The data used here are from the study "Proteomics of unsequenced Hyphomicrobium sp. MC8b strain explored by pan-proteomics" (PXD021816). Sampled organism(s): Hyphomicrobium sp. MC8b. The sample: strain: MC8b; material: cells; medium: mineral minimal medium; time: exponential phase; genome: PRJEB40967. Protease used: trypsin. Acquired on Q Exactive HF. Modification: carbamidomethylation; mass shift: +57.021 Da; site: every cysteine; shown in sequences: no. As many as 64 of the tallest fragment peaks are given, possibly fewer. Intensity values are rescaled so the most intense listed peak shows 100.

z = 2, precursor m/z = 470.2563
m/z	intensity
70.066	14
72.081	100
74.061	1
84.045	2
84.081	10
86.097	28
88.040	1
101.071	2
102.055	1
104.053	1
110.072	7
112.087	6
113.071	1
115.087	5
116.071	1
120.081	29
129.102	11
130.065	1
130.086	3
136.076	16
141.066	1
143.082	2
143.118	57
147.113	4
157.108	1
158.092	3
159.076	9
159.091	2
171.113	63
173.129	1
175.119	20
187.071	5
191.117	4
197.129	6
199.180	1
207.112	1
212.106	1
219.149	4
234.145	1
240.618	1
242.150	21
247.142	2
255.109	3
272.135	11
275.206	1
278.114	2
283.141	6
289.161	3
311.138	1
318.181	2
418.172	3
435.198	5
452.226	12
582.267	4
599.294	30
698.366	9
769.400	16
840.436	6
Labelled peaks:
ion	m/z
immonium V	72.081
immonium R-NH3	112.087
int. AA-CO	115.087
immonium F	120.081
immonium Y	136.076
int. AA	143.082
a2	143.118
y1-H2O	157.108
y1-NH3	158.092
b2	171.113
y1	175.119
int. VF-CO	219.149
b3	242.150
int. VF	247.142
y2-NH3	272.135
int. YN	278.114
y2	289.161
int. FY	311.138
int. AVF	318.181
y3-NH3	435.198
y3	452.226
y4-NH3	582.267
y4	599.294
y5	698.366
y6	769.400
y7	840.436
Possible sequences:
#1 VAAVFYNR	near certain, 99%
Mods: none
Calculated monoisotopic mass: 938.4974 Da
Mass error: +0.7 ppm
Backbone bonds with an ion: 7 of 7
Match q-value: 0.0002
Precursor neutral mass: 938.498 Da
Order not shown by the fragments: none